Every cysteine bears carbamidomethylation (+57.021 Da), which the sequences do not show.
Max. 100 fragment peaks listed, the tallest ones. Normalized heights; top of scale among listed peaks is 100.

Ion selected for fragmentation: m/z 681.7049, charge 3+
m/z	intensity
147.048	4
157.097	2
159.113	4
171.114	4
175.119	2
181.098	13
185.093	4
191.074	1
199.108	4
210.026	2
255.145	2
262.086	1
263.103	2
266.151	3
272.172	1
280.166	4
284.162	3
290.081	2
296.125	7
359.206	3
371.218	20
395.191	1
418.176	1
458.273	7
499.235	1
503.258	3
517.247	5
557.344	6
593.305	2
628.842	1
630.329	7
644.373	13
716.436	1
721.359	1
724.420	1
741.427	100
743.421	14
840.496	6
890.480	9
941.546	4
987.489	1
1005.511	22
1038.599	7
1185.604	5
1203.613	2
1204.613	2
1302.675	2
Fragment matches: 741.427: y_7 | 1005.511: b_8 | 371.218: y_7 2+ | 743.421: b_6 | 644.373: y_6 | 181.098: int. PT-H2O | 890.480: b_7 | 630.329: b_5 | 1038.599: y_10 | 458.273: y_4 | 557.344: y_5 | 840.496: y_8 | 1185.604: b_10-H2O | 517.247: b_4 | 185.093: int. PS | 171.114: int. PT-CO | 199.108: int. PT | 941.546: y_9 | 359.206: y_3 | 503.258: b_8 2+ | 284.162: int. VPS | 266.151: int. VPS-H2O | 1302.675: b_11 | 175.119: y_1 | 593.305: b_10-H2O 2+ | 157.097: int. PS-CO | 263.103: int. FD | 290.081: b_2 | 255.145: y_2-NH3 | 1204.613: b_10 13C | 1203.613: b_10 | 418.176: b_3 | 262.086: a_2 | 499.235: b_4-H2O | 987.489: b_8-H2O | 272.172: y_2
Putative IDs:
  CEKVLLFDPTVPSVVSPR - 0.99
Modifications: only the fixed ones; Calculated monoisotopic mass: 2042.0870 Da; Measured neutral mass: 2042.093 Da

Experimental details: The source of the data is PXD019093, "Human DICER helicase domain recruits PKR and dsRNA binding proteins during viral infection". The origin of the sample is Homo sapiens. The study asks how the RNase DICER takes part in the antiviral response of human cells. It maps the DICER interactome by anti-HA immunoprecipitation and mass spectrometry in DICER-knockout HEK293T cells complemented with FLAG-HA-tagged DICER. These cells were mock-infected or infected with Sindbis virus or Semliki forest virus, and anti-MYC immunoprecipitation served as the control. Mass spectrometer: Q Exactive.